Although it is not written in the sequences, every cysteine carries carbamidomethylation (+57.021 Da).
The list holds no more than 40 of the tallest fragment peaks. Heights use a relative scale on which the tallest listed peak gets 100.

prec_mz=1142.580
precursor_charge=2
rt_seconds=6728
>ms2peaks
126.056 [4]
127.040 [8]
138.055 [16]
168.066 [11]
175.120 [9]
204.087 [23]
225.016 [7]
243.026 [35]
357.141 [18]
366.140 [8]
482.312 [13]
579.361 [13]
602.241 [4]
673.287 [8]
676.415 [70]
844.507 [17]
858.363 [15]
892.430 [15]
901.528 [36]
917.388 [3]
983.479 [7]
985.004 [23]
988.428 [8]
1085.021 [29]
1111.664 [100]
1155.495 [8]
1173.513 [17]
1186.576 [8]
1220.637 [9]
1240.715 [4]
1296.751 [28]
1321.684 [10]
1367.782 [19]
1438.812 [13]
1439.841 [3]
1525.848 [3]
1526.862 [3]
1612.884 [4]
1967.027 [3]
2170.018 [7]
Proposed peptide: VSEPSGDSSAAGQPLGPAPPPPIR
Reliability: 99%
Mods: none; Formula: C99H158N28O34; Matched intensity: 63%; Backbone bonds with an ion: 13 of 23; Source protein: Tonsoku-like protein (TONSL, Q96HA7)
Labelled peaks: 1111.664 y11 | 676.415 y6 | 901.528 y9 | 1296.751 y13 | 985.004 y21++ | 1367.782 y14 | 357.141 int(PSGD) | 844.507 y8 | 1173.513 b13 | 1438.812 y15 | 482.312 y4 | 579.361 y5 | 175.120 y1 | 1155.495 b13-H2O | 988.428 b11 | 1612.884 y17 | 1526.862 y16 13C | 917.388 b10 | 1525.848 y16

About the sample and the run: The sample analysed here came from Homo sapiens. Experimental condition: strain: HEK293T; material: cells; method: Q Exactive, data-dependent MS/MS. Digestion enzyme: trypsin. The method of fragmentation was HCD.